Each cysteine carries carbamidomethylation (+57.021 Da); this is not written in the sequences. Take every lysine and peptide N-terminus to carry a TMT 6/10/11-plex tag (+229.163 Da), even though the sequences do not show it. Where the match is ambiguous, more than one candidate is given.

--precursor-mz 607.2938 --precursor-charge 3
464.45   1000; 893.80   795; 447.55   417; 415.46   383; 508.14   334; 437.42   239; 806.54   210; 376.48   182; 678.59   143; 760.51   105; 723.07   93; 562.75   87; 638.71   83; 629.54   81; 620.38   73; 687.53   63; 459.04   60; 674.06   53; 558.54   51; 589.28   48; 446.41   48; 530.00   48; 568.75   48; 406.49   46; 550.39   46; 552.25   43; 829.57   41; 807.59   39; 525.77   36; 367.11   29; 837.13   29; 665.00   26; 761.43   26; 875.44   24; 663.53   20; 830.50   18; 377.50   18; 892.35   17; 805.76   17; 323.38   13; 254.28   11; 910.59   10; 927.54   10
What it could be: {"NEFWSPS(ph)SEAK": "65%", "NEFWSPSS(ph)EAK": "30%"}
The site of the modification is ambiguous.
Source protein: Rho GTPase-activating protein 25 (ARHGAP25, P42331); Taxon: Homo sapiens; Observed mass: 1818.860 Da
Fragment ions, assuming the first:
y5-H3PO4++ 367.11
y1 376.48
y1 M+1 377.50
y6-H3PO4++ or y5++ 415.46
y2 or b5++ 447.55
y7-H3PO4++ 459.04
y6++ 464.45
y7++ 508.14
y8-H3PO4++ 552.25
y3-H2O 558.54
b3 620.38
b9-H3PO4++ 638.71
y4 663.53
b10-H3PO4++ 674.06
b9-H2O++ 678.59
b9++ 687.53
b10++ 723.07
b4 806.54
b4 M+1 807.59
y6-H3PO4 829.57
b5 893.80
y6 927.54

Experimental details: Organism: Homo sapiens. Recorded for this sample: strain: ALL-5 primary acute lymphoblastic leukemia cells; material: cells (G1 phase, elutriated); health: acute lymphoblastic leukemia; medium: Iscove's Modified Dulbecco's Medium with supplements; extract: phosphopeptide enriched (TiO2 and Fe-NTA). For digestion, trypsin was used. MS used: Orbitrap Fusion Lumos. Fragment tolerance: 0.5 m/z.